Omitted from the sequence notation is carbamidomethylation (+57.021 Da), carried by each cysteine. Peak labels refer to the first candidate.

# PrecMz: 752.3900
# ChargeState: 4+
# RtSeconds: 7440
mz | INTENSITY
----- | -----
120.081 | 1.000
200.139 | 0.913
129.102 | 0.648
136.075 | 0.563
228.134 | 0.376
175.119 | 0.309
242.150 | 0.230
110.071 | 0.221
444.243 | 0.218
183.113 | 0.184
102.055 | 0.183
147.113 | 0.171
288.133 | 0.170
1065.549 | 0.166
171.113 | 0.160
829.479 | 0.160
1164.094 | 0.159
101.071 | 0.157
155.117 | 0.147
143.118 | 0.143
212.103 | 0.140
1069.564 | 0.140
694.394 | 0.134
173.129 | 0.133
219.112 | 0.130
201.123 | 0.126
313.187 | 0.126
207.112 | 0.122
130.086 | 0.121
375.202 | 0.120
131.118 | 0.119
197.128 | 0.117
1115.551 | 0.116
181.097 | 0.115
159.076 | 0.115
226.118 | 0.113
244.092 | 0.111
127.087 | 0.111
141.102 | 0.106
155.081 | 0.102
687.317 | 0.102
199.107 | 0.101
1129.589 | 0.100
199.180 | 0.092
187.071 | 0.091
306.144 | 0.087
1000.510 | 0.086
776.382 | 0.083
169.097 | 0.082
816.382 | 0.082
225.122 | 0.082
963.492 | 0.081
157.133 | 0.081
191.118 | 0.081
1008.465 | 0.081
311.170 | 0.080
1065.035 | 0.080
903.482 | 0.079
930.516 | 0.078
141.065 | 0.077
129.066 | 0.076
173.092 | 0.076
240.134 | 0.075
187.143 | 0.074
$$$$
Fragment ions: 147.113 y1 +K; 829.479 y7; 930.516 y8 +T; 1000.510 y17(2+); 1065.035 y18(2+) +E; 1115.551 y19(2+) +T; 1164.094 y20(2+) +P; 776.382 y20(3+); 228.134 b2 +NL; 375.202 b3 +F; 129.102 y1-H2O; 130.086 y1-NH3; 200.139 a2; 288.133 int. FAS-H2O; 306.144 int. FAS; 102.055 imm. E; 120.081 imm. F; 136.075 imm. Y
Plausible peptides:
1. NLFASFPTEESSINYTFKTPEKAKEK: good
Mods: none
Monoisotopic mass: 3005.5022 Da
Share of listed intensity explained: 48%
Bonds covered: 9 of 25
From protein: E3 SUMO-protein ligase RanBP2 (RANBP2, P49792)
Taxon: Homo sapiens
Neutral mass: 3005.531 Da

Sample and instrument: The sample was sourced from Homo sapiens. Conditions of this sample: material: peripheral blood mononuclear cells; treatment: untreated control; extract: nuclear proteins; method: Q Exactive LC-MS/MS. Digestion protease: trypsin. Ion dissociation was performed by HCD.